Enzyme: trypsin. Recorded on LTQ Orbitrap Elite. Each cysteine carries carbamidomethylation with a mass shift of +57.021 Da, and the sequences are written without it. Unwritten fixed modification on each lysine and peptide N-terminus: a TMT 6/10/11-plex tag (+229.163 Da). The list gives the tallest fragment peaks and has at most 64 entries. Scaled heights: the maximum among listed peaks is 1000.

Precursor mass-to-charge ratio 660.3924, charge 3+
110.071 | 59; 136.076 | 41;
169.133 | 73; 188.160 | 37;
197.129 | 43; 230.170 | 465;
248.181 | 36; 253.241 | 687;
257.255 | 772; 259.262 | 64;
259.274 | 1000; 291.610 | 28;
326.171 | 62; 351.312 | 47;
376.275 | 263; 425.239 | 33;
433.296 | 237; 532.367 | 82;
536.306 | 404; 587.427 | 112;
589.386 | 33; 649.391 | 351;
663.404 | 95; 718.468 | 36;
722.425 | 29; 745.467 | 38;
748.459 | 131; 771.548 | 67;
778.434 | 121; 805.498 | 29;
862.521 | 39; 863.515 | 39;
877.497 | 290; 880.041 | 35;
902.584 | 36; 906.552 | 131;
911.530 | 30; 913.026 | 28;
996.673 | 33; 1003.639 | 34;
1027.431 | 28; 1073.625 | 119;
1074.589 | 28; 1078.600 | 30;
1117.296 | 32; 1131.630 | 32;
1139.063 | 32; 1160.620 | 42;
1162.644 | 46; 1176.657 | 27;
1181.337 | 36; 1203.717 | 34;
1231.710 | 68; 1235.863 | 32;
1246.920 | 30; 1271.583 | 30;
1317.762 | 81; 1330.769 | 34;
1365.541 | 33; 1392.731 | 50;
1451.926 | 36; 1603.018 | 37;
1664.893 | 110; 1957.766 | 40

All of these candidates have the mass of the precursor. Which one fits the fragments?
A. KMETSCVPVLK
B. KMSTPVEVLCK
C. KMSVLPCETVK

It is B, KMSTPVEVLCK.

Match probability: 99%
Fragment ions: 230.170 tag ion, 326.171 int. PVE, 376.275 y1+, 425.239 int. PVEV, 536.306 y2+, 587.427 b1+, 649.391 y3+, 718.468 b2+, 722.425 b9++, 748.459 y4+, 805.498 b3+, 877.497 y5+, 906.552 b4+, 1073.625 y7+, 1203.717 a7+, 1231.710 b7+, 1330.769 b8+, 1392.731 y10+